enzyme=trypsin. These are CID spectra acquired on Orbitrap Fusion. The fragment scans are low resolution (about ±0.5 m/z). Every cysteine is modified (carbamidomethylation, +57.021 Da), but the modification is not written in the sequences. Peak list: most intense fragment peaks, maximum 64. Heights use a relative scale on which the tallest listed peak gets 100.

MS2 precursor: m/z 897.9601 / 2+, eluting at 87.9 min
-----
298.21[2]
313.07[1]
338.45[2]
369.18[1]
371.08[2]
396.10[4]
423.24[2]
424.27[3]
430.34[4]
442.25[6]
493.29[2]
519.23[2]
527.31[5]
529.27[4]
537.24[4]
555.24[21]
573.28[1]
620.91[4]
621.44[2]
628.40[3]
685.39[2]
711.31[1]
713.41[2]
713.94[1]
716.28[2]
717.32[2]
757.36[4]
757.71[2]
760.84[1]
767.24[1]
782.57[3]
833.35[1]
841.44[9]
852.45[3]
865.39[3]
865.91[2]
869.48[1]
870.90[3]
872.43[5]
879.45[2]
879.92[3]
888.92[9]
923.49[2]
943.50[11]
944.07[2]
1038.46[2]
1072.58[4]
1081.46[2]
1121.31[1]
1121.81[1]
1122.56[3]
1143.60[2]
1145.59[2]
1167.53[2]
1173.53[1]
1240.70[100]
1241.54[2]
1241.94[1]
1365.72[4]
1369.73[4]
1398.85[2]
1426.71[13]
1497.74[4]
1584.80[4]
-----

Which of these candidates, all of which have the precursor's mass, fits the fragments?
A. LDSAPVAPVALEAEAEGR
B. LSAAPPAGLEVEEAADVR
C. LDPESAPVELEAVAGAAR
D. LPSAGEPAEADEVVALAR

It's D: LPSAGEPAEADEVVALAR. Matching b and y ions: 1 for A, 3 for B, 2 for C and 26 for D.

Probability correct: 0.99
Interpreted peaks: 430.34 is y4, 529.27 is y5, 628.40 is y6, 757.36 is y7, 872.43 is y8, 943.50 is y9, 1072.58 is y10, 1143.60 is y11, 1240.70 is y12, 620.91 is y12(2+), 1369.73 is y13, 1426.71 is y14, 1497.74 is y15, 1584.80 is y16, 841.44 is y17(2+), 555.24 is b6, 852.45 is b9, 923.49 is b10, 1038.46 is b11, 1167.53 is b12, 1365.72 is b14, 537.24 is b6-H2O, 527.31 is a6, 888.92 is precursor-H2O(2+), 1241.54 is y12+i